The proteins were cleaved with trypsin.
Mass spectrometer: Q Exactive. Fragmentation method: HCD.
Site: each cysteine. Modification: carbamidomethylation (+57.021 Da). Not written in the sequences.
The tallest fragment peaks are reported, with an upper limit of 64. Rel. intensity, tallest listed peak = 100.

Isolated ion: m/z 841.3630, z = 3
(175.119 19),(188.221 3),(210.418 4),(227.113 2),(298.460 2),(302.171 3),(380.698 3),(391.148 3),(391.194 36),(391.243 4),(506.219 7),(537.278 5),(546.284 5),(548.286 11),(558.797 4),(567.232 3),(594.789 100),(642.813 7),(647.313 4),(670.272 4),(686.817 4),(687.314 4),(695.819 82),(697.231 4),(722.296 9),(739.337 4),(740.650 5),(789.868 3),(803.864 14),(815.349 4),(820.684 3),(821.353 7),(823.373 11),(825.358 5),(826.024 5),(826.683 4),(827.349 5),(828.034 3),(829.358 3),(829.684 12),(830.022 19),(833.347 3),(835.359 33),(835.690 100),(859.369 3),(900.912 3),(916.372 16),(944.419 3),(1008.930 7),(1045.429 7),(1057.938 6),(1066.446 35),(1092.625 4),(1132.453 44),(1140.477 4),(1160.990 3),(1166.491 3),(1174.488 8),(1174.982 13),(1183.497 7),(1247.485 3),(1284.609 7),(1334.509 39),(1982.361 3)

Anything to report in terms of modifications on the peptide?
Modifications to report: none.

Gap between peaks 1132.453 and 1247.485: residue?
The gap equals 115.032 and corresponds to aspartate (D), which has a residue mass of 115.027.

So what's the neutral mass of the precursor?
From (m/z − 1.00728) × 3 we get 2521.067 Da.

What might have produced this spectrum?
* SRRQGSSVSQDSDSEGHSEDSER [99%]

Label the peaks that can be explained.
* 835.690 = parent-NH3(3+)
* 594.789 = b11(2+)
* 695.819 = b13(2+)
* 1132.453 = y10
* 1334.509 = y12
* 391.194 = y3
* 1066.446 = b20(2+)
* 835.359 = parent-H2O(3+)
* 175.119 = y1
* 916.372 = y8
* 803.864 = b15(2+)
* 1174.982 = b22(2+)+i
* 823.373 = b16-H2O(2+)
* 722.296 = y6
* 1174.488 = b22(2+)
* 1008.930 = b19(2+)
* 506.219 = y4
* 1045.429 = y9
* 1057.938 = b20-NH3(2+)
* 537.278 = b10(2+)
* 687.314 = b13-NH3(2+)
* 739.337 = b14(2+)
* 686.817 = b13-H2O(2+)
* 1247.485 = y11
* 859.369 = y7
* 944.419 = b18(2+)
* 900.912 = b17(2+)
* 227.113 = b2-NH3